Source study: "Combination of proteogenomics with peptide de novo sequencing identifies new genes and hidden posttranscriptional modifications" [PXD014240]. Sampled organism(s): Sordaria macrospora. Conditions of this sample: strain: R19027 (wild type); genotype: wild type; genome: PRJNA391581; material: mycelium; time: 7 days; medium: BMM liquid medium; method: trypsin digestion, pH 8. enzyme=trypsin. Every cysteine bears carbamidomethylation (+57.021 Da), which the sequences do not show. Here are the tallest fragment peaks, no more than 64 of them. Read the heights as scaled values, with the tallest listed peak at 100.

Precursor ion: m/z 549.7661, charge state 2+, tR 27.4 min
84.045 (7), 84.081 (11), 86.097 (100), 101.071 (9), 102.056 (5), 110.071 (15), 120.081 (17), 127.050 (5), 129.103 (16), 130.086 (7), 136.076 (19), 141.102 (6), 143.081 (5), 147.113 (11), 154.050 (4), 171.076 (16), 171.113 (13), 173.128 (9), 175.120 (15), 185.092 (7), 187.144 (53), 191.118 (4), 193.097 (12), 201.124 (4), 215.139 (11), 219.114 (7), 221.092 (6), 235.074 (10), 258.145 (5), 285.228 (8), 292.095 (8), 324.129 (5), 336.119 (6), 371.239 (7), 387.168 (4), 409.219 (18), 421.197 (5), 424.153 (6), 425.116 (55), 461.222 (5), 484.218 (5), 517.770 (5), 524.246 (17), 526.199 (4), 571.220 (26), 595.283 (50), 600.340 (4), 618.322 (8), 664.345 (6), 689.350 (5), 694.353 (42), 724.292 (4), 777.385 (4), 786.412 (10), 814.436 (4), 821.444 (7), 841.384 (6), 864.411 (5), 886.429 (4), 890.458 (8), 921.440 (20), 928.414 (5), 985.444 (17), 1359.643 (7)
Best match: GYDVTM(ox)IQR
Assignment confidence: high, 98%
Modifications: oxidation on M6
Formula: C46H75N13O16S
Bond coverage: 4 of 8
Protein match: FAD/NAD(P)-binding domain-containing protein (SMACR_05687, A0A8S8ZW16)
Protein positions: 437-445
Species: Sordaria macrospora
Residues whose order the peaks leave open: G1-Y2, T5-Q8
Peak identities: 84.045 = immonium Q-NH3; 86.097 = immonium L/I; 101.071 = immonium Q; 136.076 = immonium Y; 175.120 = y1+; 193.097 = a2+; 221.092 = b2+; 336.119 = b3+; 517.770 = precursor-CH4SO++; 664.345 = y5+